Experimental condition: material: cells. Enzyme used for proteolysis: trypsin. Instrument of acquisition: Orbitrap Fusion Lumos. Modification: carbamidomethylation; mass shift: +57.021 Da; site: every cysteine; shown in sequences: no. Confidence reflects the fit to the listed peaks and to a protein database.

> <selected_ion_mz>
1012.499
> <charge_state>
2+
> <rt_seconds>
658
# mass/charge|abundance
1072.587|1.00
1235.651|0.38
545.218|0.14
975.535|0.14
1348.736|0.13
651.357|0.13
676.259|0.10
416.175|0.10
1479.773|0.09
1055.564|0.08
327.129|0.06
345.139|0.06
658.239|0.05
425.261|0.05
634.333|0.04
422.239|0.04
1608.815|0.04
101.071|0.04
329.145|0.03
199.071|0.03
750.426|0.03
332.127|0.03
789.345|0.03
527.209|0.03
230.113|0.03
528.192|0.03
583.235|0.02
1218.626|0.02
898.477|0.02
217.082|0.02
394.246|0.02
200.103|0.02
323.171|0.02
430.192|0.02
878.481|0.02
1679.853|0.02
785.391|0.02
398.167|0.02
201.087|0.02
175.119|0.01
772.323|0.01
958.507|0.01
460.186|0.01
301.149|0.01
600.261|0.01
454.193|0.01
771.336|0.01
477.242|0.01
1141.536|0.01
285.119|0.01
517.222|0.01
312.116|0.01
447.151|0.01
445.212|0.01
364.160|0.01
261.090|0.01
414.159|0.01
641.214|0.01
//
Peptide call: DTQAEMIYPPQVPEHLR
Confidence: 99%
Molecular formula: C89H138N24O28S; Monoisotopic mass: 2022.9833 Da; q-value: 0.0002; Precursor neutral mass: 2022.983 Da; Stretches of unproven order: D1-T2, P13-E14, H15-L16
Labelled peaks: 101.07 [immonium Q]; 175.12 [y1]; 199.07 [b2-H2O]; 200.10 [int(QA)]; 201.09 [int(AE)]; 217.08 [b2]; 230.11 [int(TQ)]; 261.09 [int(EM)]; 301.15 [int(TQA)]; 323.17 [int(PPQ)]; 327.13 [b3-H2O]; 329.15 [int(QAE)]; 332.13 [int(AEM)]; 345.14 [b3]; 364.16 [int(PEH)]; 398.17 [b4-H2O]; 416.18 [b4]; 422.24 [int(PPQV)]; 425.26 [y3]; 430.19 [int(TQAE)]; 445.21 [int(AEMI)]; 460.19 [int(QAEM)]; 477.24 [int(PEHL)]; 517.22 [a5]; 527.21 [b5-H2O]; 528.19 [b5-NH3]; 545.22 [b5]; 634.33 [y5-NH3]; 651.36 [y5]; 676.26 [b6]; 750.43 [y6]; 771.34 [b7-H2O]; 772.32 [b7-NH3]; 789.35 [b7]; 878.48 [y7]; 958.51 [y8-NH3]; 975.54 [y8]; 1055.56 [y9-NH3]; 1072.59 [y9]; 1218.63 [y10-NH3]; 1235.65 [y10]; 1348.74 [y11]; 1479.77 [y12]; 1608.82 [y13]; 1679.85 [y14]